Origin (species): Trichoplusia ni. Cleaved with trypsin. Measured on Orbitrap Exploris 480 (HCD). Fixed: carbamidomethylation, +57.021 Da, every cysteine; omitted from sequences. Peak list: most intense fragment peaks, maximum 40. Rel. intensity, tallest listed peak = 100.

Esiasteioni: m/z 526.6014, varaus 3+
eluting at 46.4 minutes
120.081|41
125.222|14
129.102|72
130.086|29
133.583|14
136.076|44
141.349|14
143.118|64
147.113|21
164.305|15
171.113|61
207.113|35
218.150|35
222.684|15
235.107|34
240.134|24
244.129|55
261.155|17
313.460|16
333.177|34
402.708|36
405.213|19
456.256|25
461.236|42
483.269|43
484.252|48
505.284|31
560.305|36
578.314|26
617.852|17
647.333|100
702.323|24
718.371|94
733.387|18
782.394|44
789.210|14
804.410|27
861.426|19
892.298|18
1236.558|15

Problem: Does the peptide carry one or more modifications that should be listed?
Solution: No modification to report.

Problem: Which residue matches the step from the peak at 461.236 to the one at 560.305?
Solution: Taking the difference yields 99.069, in agreement with valine (V), residue mass 99.068.

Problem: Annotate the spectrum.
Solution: 147.113 -> y1 +K; 218.150 -> y2 +A; 333.177 -> y3 +D; 461.236 -> y4 +Q; 560.305 -> y5 +V; 647.333 -> y6 +S; 718.371 -> y7 +A; 171.113 -> b2 +VA; 405.213 -> b4 +SF; 129.102 -> y1-H2O; 130.086 -> y1-NH3; 240.134 -> b3-H2O; 143.118 -> a2; 207.113 -> internal-SF-CO; 235.107 -> internal-SF; 120.081 -> imm F

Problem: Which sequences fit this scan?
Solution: VASFVNNQASVQDAK
Reliability: 0.99
Not ruled out: none

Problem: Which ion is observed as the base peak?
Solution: m/z 647.333: y6, the last 6 residues (SVQDAK), charge 1+.

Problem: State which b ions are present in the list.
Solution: b2 and b4.

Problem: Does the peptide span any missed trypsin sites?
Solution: Missed sites: 0.

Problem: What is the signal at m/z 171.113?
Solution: m/z 171.113 is labelled b2, which refers to the first 2 residues (VA), charge 1+.